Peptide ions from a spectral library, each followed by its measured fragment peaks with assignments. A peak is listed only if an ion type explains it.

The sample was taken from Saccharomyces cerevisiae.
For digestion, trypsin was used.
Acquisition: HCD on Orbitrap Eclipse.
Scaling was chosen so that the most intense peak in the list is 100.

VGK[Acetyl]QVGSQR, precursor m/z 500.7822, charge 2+
(126.092, 68) <imm(K(ac)-17)>
(129.102, 3) <a2>
(143.118, 3) <imm(K(ac))>
(157.098, 6) <b2>
(158.093, 3) <y1-17>
(175.120, 26) <y1>
(228.135, 22) <b4^2>
(286.152, 3) <y2-17>
(299.173, 15) <internal K[Acetyl]Q>
(303.179, 5) <y2>
(327.204, 46) <b3>
(328.678, 5) <y6-18^2>
(356.194, 14) <internal GK[Acetyl]Q>
(390.211, 9) <y3>
(414.223, 4) <y7-17^2>
(422.737, 11) <y7^2>
(430.206, 4) <y4-17>
(442.734, 4) <y8-17^2>
(447.232, 86) <y4>
(455.263, 12) <b4>
(529.274, 3) <y5-17>
(546.301, 87) <y5>
(656.349, 8) <y6-18>
(657.334, 23) <y6-17>
(674.359, 100) <y6>
(844.464, 16) <y7>
(884.460, 5) <y8-17>
(901.486, 61) <y8>
Estimated confidence: almost certain

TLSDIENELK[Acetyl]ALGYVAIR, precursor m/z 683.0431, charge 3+
(157.134, 3) <internal AL-28>
(171.113, 3) <internal LG>
(175.119, 12) <y1>
(185.129, 3) <internal AL>
(187.144, 38) <a2>
(197.129, 3) <b2-18>
(201.124, 3) <internal LS>
(215.140, 12) <b2>
(242.150, 6) <internal K[Acetyl]A>
(244.093, 3) <internal EN>
(263.140, 9) <internal YV>
(284.198, 4) <internal LK[Acetyl]>
(288.205, 3) <y2>
(355.235, 3) <internal LK[Acetyl]A>
(359.241, 11) <y3>
(373.136, 3) <internal ENE>
(399.188, 3) <b4-18>
(417.200, 5) <b4>
(458.309, 12) <y4>
(486.222, 3) <internal IENE>
(502.287, 3) <a5>
(512.274, 4) <b5-18>
(527.285, 3) <internal NELK[Acetyl]>
(530.285, 4) <b5>
(593.302, 3) <b10^2>
(621.372, 17) <y5>
(659.324, 4) <b6>
(678.394, 100) <y6>
(756.343, 4) <b7-17>
(773.369, 5) <b7>
(774.446, 12) <y7-17>
(791.478, 40) <y7>
(862.515, 57) <y8>
(884.400, 4) <b8-18>
(885.391, 5) <b8-17>
(902.409, 11) <b8>
(997.483, 3) <b9-18>
(1015.495, 14) <b9>
(1032.621, 22) <y9>
(1145.708, 6) <y10>
Estimated confidence: almost certain

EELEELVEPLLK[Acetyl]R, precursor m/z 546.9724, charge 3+
(175.120, 10) <y1>
(183.150, 8) <internal PL-28>
(185.165, 2) <internal LV-28>
(201.124, 2) <internal VE-28>
(211.145, 4) <internal PL>
(213.161, 2) <internal LV>
(215.140, 4) <internal EL-28>
(229.119, 4) <internal VE>
(231.099, 2) <a2>
(241.083, 5) <b2-18>
(243.135, 10) <internal EL>
(259.093, 15) <b2>
(284.198, 3) <internal LK[Acetyl]>
(286.201, 2) <y4^2>
(326.172, 4) <internal VEP>
(328.199, 2) <y2-17>
(334.727, 36) <y5^2>
(342.203, 2) <internal ELV>
(345.225, 11) <y2>
(354.167, 14) <b3-18>
(372.177, 20) <b3>
(458.310, 27) <y3>
(471.246, 2) <internal EELV>
(483.210, 10) <b4-18>
(485.262, 4) <internal LEEL>
(494.334, 2) <internal PLLK[Acetyl]>
(501.220, 9) <b4>
(571.394, 23) <y4>
(612.253, 12) <b5-18>
(630.264, 14) <b5>
(651.423, 3) <y5-17>
(668.447, 100) <y5>
(715.353, 5) <a6>
(725.337, 4) <b6-18>
(743.348, 16) <b6>
(779.479, 9) <y6-18>
(797.490, 21) <y6>
(842.414, 4) <b7>
(896.557, 4) <y7>
Estimated confidence: almost certain

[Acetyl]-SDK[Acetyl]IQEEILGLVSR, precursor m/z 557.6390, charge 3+
(143.118, 2) <imm(K(ac))>
(171.113, 3) <internal LG>
(175.119, 5) <y1>
(199.181, 3) <internal IL-28>
(227.067, 3) <b2-18>
(227.176, 2) <internal IL>
(241.083, 4) <internal EE-18>
(242.151, 4) <internal IQ>
(245.125, 4) <y2-17>
(258.109, 8) <internal QE>
(259.093, 3) <internal EE>
(262.151, 5) <y2>
(284.198, 3) <internal K[Acetyl]I>
(286.141, 5) <internal DK[Acetyl]>
(322.709, 2) <y6^2>
(344.195, 2) <y3-17>
(361.220, 13) <y3>
(369.141, 4) <internal QEE-18>
(371.193, 3) <internal IQE>
(387.152, 12) <internal QEE>
(397.173, 11) <b3-18>
(399.224, 2) <internal DK[Acetyl]I>
(412.255, 2) <internal K[Acetyl]IQ>
(415.183, 38) <b3>
(474.304, 13) <y4>
(500.236, 5) <internal IQEE>
(500.274, 3) <a4>
(510.257, 6) <b4-18>
(513.313, 2) <y5-18>
(528.268, 28) <b4>
(531.326, 100) <y5>
(563.318, 4) <y10-18^2>
(638.317, 2) <b5-18>
(644.410, 52) <y6>
(656.326, 4) <b5>
(757.495, 12) <y7>
(767.360, 5) <b6-18>
(785.367, 13) <b6>
(886.536, 6) <y8>
(896.401, 2) <b7-18>
(914.409, 4) <b7>
(1015.580, 6) <y9>
(1143.636, 2) <y10>
Estimated confidence: almost certain

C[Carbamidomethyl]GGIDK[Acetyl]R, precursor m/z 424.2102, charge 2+
(112.087, 2) <imm(R-17)>
(126.092, 18) <imm(K(ac)-17)>
(133.043, 34) <a1>
(143.118, 11) <imm(K(ac))>
(158.093, 5) <y1-17>
(171.113, 1) <internal GI>
(175.120, 21) <y1>
(190.065, 13) <a2>
(200.049, 2) <b2-18>
(218.060, 14) <b2>
(228.135, 1) <internal GGI>
(257.071, 2) <b3-18>
(275.082, 26) <b3>
(286.141, 6) <internal DK[Acetyl]>
(287.173, 2) <y4^2>
(328.199, 10) <y2-17>
(343.163, 1) <internal GGID>
(345.225, 100) <y2>
(370.155, 1) <b4-18>
(415.204, 6) <precursor-18^2>
(442.242, 2) <y3-18>
(443.226, 5) <y3-17>
(460.253, 53) <y3>
(485.182, 3) <b5-18>
(573.337, 11) <y4>
(613.334, 2) <y5-17>
(630.358, 43) <y5>
(669.369, 1) <y6-18>
(670.355, 3) <y6-17>
(687.379, 66) <y6>
Estimated confidence: almost certain